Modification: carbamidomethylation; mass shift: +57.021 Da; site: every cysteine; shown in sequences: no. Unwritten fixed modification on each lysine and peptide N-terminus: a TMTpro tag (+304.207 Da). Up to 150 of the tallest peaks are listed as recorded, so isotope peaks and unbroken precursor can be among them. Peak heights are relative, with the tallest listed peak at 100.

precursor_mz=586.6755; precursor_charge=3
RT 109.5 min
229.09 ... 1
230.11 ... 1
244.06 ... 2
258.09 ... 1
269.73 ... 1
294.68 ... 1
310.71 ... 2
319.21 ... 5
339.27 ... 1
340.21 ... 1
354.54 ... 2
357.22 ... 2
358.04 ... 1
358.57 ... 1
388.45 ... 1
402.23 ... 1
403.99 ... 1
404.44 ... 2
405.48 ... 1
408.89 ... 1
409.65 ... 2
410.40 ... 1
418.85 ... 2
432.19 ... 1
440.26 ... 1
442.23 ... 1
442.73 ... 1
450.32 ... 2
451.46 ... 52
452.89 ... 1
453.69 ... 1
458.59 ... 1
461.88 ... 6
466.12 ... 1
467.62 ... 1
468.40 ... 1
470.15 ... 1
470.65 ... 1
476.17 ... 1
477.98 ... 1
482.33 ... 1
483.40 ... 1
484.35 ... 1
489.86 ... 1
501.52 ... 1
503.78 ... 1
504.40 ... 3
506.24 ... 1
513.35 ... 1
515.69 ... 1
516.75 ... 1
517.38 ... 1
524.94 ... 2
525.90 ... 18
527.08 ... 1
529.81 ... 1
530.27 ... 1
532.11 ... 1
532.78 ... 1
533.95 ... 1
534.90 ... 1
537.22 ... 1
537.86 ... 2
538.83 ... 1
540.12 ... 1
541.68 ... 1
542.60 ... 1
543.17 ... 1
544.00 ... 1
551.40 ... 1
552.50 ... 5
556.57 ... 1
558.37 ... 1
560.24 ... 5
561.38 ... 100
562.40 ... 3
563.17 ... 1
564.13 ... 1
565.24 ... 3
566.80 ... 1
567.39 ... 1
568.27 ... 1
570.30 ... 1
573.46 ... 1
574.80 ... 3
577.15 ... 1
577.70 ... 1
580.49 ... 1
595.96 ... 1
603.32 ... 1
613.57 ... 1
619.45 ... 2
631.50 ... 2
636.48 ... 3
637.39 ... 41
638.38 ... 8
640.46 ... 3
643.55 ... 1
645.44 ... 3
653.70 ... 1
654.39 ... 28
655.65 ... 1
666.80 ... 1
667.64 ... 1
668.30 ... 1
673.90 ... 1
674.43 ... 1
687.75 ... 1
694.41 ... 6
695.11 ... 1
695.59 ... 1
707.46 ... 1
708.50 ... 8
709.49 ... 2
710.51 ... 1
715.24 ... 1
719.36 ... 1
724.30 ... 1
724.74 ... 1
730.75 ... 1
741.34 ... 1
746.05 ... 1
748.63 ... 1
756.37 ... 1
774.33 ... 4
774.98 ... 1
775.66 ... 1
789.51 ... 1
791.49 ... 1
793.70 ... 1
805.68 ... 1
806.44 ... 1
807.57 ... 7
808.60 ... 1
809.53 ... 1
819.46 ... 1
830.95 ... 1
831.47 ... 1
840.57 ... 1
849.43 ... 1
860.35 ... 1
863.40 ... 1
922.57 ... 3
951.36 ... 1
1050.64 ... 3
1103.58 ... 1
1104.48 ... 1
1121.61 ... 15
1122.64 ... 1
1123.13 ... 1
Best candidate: FIEIDQAWK - 0.99
Mods: only the fixed ones
Chemical formula: C71[13C]14H130N14[15N]4O21
Theoretical neutral mass: 1757.0009 Da
Bonds covered: 6 of 8
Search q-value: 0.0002
Order not fixed by the main ion series: F1-E3
Peaks accounted for:
561.38	b7²⁺
451.46	y1
637.39	y2
525.90	b6²⁺
1121.61	b7
638.38	y2 iso1
708.50	y3
807.57	b4
461.88	b5²⁺
694.41	b3
552.50	b7-H2O²⁺
319.21	y2²⁺
1050.64	b6
922.57	b5
418.85	y4²⁺
709.49	y3 iso1
808.60	b4 iso1
1122.64	b7 iso1

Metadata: Derived from Mus musculus. Conditions of this sample: material: retina; mixed conditions: nine mouse strains at 4, 12 and 18 months, both sexes, plus pooled carrier channel. Proteolytic enzyme: trypsin. The fragmentation method was CID, and the measurements were made on Orbitrap Eclipse. Fragment masses are of low resolution, good to about 0.5 m/z.